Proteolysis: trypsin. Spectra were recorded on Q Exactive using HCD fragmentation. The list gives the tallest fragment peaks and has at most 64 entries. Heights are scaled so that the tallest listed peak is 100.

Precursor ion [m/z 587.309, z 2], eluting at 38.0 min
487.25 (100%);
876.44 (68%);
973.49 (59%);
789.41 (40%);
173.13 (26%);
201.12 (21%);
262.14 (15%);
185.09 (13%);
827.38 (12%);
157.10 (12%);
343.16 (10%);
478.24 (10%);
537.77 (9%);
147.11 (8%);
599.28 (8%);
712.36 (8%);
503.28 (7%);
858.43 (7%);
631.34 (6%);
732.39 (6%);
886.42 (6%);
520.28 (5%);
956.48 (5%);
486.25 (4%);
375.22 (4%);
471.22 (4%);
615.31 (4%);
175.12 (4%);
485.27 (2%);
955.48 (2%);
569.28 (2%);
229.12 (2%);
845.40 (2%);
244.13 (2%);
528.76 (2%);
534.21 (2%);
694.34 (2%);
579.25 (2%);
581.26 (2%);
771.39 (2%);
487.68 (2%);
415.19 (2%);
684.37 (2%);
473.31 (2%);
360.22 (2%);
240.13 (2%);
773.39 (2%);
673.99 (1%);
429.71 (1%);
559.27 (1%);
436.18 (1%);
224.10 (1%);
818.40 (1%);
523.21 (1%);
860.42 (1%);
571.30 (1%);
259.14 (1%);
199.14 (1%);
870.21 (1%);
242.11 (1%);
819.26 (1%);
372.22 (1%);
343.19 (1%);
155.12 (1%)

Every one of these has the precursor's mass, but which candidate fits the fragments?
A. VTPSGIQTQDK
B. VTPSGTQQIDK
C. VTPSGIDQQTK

B, which is VTPSGTQQIDK.

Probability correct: 99%
Interpreted peaks: 147.11 = y1, 157.10 = int. PS-CO, 173.13 = a2, 185.09 = int. PS, 201.12 = b2, 224.10 = int. PSG-H2O, 229.12 = int. ID, 242.11 = int. PSG, 244.13 = y2-H2O, 262.14 = y2, 343.16 = int. TPSG, 375.22 = y3, 415.19 = int. GTQQ, 429.71 = y8-H2O^2+, 471.22 = int. PSGTQ, 478.24 = y9-H2O^2+, 485.27 = y4-H2O, 486.25 = y4-NH3, 487.25 = y9^2+, 503.28 = y4, 528.76 = y10-H2O^2+, 537.77 = y10^2+, 599.28 = int. PSGTQQ, 631.34 = y5, 732.39 = y6, 789.41 = y7, 858.43 = y8-H2O, 876.44 = y8, 955.48 = y9-H2O, 973.49 = y9